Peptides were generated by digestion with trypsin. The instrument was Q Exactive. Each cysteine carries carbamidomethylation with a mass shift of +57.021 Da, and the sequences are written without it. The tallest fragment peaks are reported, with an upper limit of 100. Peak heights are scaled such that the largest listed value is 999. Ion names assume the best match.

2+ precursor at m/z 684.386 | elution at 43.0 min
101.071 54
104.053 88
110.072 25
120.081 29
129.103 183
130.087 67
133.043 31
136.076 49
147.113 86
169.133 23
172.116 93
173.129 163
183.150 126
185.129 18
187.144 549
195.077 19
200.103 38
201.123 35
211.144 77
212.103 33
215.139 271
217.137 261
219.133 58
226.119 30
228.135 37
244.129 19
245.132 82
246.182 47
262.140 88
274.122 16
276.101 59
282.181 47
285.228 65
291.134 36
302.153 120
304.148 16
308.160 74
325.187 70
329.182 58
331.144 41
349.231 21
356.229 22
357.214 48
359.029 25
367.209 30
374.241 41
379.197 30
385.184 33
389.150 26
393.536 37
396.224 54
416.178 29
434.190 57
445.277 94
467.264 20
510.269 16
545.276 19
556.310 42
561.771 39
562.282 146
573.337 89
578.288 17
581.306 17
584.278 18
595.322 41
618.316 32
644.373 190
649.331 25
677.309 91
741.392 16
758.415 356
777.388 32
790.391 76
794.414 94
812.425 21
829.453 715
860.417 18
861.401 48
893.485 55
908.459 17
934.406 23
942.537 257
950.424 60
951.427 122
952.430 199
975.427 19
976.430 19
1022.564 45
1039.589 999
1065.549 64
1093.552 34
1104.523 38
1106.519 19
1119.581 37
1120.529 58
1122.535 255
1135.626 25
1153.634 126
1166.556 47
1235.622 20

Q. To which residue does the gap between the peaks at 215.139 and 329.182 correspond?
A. A difference of 114.043 is observed; it matches asparagine (N), residue mass 114.043.

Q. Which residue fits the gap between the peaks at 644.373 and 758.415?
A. Peak-to-peak difference 114.042; matches asparagine (N), residue mass 114.043.

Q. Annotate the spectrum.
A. 147.113 = y1 +K, 246.182 = y2 +V, 374.241 = y3 +Q, 445.277 = y4 +A, 573.337 = y5 +Q, 644.373 = y6 +A, 758.415 = y7 +N, 829.453 = y8 +A, 942.537 = y9 +L, 1039.589 = y10 +P, 1153.634 = y11 +N, 215.139 = b2 +TL, 329.182 = b3 +N, 129.103 = y1-H2O, 130.087 = y1-NH3, 356.229 = y3-H2O, 357.214 = y3-NH3, 556.310 = y5-NH3, 741.392 = y7-NH3, 812.425 = y8-NH3, 1022.564 = y10-NH3, 187.144 = a2, 183.150 = int PL-CO, 185.129 = int LA, 200.103 = int AQ, 211.144 = int PL, 212.103 = int NP, 228.135 = int LN, 282.181 = int PLA, 325.187 = int LNP, 385.184 = int ANAQ, 396.224 = int NPLA, 467.264 = int PLANA, 595.322 = int PLANAQ, 101.071 = imm Q

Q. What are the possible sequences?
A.
1) TLNPLANAQAQVK, very strong, 99%

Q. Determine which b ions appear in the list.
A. b2 and b3.

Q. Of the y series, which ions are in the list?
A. y1, y2, y3, y4, y5, y6, y7, y8, y9, y10 and y11.

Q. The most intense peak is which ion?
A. m/z 1039.589 represents y10, namely the last 10 residues (PLANAQAQVK), charge 1+.

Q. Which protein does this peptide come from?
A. Glutamate dehydrogenase (gluD, A0A0B7GUB4, Treponema phagedenis), residues 5 to 17; the same sequence is also encoded elsewhere (other genes: 1).